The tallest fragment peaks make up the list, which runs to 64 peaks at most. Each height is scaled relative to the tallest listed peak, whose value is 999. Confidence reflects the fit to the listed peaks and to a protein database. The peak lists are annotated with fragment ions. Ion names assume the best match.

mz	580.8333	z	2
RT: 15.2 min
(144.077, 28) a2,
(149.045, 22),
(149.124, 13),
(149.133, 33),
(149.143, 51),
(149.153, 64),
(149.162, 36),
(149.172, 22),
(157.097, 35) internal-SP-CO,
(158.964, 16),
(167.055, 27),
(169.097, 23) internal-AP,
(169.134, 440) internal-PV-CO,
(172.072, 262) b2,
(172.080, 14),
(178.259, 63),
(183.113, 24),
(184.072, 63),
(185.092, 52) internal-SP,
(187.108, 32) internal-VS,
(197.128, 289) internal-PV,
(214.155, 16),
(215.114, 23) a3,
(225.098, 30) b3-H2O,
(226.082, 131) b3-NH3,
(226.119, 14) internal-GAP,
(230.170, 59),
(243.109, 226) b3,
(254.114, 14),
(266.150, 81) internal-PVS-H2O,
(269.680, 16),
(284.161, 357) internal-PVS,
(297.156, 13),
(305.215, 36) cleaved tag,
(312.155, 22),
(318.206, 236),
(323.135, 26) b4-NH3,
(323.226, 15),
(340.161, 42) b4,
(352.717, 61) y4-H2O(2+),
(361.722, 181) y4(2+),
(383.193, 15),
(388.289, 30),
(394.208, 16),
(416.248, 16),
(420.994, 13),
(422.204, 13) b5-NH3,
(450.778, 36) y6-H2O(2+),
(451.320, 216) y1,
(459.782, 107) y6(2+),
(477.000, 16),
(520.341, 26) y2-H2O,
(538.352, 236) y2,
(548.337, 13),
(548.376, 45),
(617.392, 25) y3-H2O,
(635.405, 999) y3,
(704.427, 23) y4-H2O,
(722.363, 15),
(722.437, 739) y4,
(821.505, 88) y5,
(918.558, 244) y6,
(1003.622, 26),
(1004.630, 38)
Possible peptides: {"NGAPVSPSK(+304.21)": 0.99}
PTMs: a TMTpro tag on K9; Calculated mass: 1159.6522 Da; Error: -0.1 ppm; Intensity explained: 83%; Bonds covered: 7 of 8; Source protein: Myomesin-1 (Myom1, Q62234); Observed mass: 1159.652 Da; Residues the ladder does not order: N1-G2

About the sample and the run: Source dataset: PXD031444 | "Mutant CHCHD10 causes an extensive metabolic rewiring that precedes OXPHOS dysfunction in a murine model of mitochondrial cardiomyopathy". In terms of species, the sample is from Mus musculus. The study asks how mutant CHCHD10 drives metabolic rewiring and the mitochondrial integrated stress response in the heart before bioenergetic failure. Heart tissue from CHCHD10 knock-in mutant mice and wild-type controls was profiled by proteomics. Sample details: material: heart. Digested with trypsin. Which instrument and fragmentation? Orbitrap Fusion Lumos and HCD.